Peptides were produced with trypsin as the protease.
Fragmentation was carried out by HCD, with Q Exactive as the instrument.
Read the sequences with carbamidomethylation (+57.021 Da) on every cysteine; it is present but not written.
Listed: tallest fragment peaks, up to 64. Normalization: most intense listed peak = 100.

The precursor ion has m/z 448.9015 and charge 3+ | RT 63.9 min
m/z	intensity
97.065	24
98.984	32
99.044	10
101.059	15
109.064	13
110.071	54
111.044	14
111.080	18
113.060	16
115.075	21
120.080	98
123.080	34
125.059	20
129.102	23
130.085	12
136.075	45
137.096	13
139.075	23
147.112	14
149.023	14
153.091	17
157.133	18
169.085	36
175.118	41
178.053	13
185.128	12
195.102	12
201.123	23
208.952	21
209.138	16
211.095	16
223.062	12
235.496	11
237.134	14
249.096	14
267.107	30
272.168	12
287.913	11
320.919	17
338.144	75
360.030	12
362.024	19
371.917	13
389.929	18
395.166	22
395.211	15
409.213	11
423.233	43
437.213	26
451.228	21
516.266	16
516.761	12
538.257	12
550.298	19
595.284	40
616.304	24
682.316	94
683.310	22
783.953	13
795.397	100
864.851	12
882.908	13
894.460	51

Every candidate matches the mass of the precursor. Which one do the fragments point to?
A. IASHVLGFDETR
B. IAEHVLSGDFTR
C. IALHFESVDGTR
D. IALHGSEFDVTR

Candidate B.

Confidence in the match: firm
Peak labels: 110.071 imm H, 120.080 imm F, 157.133 a2, 175.118 y1, 185.128 b2, 201.123 int LS, 209.138 int HV-CO, 237.134 int HV, 249.096 int EH-H2O, 267.107 int EH, 338.144 int AEH, 395.211 b8-H2O 2+, 423.233 y3, 437.213 int AEHV, 451.228 b4, 516.266 y9 2+, 538.257 y4, 550.298 b5, 595.284 y5, 616.304 y11 2+, 682.316 y6, 795.397 y7, 894.460 y8